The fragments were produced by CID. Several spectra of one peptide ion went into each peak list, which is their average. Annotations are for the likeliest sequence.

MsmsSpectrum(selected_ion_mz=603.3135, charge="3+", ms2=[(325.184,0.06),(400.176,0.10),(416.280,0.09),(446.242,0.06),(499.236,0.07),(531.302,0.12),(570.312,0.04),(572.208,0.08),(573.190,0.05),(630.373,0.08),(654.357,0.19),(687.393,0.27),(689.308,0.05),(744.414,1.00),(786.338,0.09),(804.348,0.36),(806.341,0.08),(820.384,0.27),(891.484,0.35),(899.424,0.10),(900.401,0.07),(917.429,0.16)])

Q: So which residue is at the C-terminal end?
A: Residue: lysine (K).

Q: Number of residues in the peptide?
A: 17 residues long.

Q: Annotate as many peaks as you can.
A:
416.280	y4
531.302	y5 +D
630.373	y6 +V
687.393	y7 +G
744.414	y8 +G
891.484	y9 +F
446.242	y9++
689.308	b6
804.348	b7 +D
917.429	b8 +L
325.184	b3-H2O
786.338	b7-H2O
899.424	b8-H2O
900.401	b8-NH3

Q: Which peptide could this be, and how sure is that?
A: LTQMNTDLFGGVDAVVK (0.99)

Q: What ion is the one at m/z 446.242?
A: Peak m/z 446.242 -> y9++: the last 9 residues (FGGVDAVVK), charge 2+.

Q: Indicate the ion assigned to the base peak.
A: m/z 744.414 is assigned as y8, that is, the last 8 residues (GGVDAVVK), charge 1+.

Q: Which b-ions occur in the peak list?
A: b6, b7 and b8.